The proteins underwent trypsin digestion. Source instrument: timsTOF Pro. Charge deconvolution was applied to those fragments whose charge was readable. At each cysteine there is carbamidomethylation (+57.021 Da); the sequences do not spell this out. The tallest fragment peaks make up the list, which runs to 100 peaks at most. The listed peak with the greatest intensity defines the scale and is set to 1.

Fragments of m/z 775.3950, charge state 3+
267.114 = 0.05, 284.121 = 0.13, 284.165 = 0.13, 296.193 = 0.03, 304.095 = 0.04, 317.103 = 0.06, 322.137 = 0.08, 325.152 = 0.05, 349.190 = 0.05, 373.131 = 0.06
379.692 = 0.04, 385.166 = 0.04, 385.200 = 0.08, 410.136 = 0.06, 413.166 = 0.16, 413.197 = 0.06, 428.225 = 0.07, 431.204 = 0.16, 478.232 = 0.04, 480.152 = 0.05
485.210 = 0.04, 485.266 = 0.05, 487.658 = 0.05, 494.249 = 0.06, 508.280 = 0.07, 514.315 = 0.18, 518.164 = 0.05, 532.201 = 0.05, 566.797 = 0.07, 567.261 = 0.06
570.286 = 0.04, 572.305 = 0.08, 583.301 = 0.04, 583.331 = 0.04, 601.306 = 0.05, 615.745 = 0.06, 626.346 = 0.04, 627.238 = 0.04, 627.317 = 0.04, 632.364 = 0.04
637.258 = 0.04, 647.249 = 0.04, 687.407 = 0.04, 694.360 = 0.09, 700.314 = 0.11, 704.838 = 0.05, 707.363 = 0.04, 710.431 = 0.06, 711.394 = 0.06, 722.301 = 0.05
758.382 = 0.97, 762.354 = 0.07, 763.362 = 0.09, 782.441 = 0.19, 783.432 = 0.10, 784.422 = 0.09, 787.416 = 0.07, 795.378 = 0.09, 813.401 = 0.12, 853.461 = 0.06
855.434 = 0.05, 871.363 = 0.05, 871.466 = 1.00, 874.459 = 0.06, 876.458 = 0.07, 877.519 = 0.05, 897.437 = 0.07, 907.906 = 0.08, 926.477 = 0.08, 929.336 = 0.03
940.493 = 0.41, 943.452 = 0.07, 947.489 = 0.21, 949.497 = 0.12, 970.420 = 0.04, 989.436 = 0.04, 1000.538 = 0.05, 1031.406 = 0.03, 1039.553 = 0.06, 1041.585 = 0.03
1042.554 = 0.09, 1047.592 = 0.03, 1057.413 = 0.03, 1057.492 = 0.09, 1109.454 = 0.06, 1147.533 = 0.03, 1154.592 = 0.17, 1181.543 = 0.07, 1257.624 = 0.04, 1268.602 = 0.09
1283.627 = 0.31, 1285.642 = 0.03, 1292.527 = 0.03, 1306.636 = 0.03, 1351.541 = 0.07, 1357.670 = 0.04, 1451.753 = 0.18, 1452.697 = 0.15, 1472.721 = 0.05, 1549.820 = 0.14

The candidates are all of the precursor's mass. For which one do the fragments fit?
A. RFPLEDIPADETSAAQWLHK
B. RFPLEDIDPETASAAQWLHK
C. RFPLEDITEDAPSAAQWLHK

A; RFPLEDIPADETSAAQWLHK. Matched b and y fragment ions: 13 for A, 9 for B and 9 for C.

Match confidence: high
Fragment ions: b7 = 871.466 | b6 = 758.382 | y8 = 940.493 | b11 = 1283.627 | y6 = 782.441 | b4 = 514.315 | b10 = 1154.592 | int. PADE = 413.166 | b14-NH3++ = 763.362 | y5-NH3 = 694.360 | y11-NH3 = 1268.602 | int. QWL = 428.225 | y16-NH3++ = 897.437 | y5 = 711.394 | b9 = 1039.553 | y7 = 853.461 | y4 = 583.331 | b6++ = 379.692 | y11 = 1285.642